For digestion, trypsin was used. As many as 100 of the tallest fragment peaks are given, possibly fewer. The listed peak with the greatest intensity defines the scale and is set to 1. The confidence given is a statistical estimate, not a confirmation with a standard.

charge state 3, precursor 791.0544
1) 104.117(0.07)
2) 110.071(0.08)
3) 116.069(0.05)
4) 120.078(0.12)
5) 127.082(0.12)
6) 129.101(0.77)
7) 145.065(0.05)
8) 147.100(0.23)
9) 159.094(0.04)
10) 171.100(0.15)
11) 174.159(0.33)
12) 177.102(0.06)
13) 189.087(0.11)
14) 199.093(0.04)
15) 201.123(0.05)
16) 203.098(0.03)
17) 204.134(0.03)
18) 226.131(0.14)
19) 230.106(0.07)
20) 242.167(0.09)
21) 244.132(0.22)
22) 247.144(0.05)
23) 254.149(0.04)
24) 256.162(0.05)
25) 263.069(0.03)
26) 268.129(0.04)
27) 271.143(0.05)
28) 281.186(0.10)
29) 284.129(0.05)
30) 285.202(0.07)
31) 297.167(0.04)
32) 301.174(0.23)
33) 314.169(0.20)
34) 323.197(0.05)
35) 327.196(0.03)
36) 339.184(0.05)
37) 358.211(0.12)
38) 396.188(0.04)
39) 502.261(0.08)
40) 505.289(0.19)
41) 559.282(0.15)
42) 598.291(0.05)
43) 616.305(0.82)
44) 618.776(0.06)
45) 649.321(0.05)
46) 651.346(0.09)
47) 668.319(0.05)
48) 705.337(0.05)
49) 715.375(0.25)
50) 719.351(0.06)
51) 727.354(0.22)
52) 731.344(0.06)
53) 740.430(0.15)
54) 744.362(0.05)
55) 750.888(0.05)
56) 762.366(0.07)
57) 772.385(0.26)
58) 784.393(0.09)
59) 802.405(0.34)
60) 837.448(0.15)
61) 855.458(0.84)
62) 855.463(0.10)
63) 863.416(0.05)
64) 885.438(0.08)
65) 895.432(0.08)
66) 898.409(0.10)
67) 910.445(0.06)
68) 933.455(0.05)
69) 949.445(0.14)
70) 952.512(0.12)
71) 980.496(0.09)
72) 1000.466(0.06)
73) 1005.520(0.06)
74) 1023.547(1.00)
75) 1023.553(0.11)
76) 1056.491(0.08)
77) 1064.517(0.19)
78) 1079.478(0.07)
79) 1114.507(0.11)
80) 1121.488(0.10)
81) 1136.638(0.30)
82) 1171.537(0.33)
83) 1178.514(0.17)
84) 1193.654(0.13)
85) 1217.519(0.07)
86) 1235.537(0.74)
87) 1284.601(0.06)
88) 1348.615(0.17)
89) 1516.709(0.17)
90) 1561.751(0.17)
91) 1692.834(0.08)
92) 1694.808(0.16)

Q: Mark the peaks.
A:
mz,ion
204.134,y2 +GK
358.211,y4 +GP
502.261,y6 +GS
559.282,y7 +G
616.305,y8 +G
715.375,y9 +V
802.405,y10 +S
949.445,y11 +M(ox)
1121.488,y13 +GD
1178.514,y14 +G
1235.537,y15 +G
1348.615,y16 +I
1516.709,y18 +PA
740.430,b8
855.458,b9 +D
952.512,b10 +P
1023.547,b11 +A
1136.638,b12 +I
1193.654,b13 +G
129.101,y1-18
271.143,y7-18^2+
598.291,y8-18
784.393,y10-18
885.438,y11-64
1000.466,y12-64
1114.507,y14-64
1171.537,y15-64
1217.519,y15-18
1064.517,y25-18^2+
837.448,b9-18
244.132,int TAA
263.069,int DM(ox)

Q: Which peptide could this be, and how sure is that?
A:
- KPTTAAGLDPAIGGGDM(ox)SVGGGSGPGK [near certain, 99%]

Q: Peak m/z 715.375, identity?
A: The ion at m/z 715.375 is y9, corresponding to the last 9 residues (VGGGSGPGK), charge 1+.

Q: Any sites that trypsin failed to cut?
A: Count: 0.

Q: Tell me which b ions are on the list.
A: b8, b9, b10, b11, b12 and b13.

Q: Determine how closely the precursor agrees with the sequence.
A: By calculation the m/z is 791.0568, which means an error of -3.0 ppm.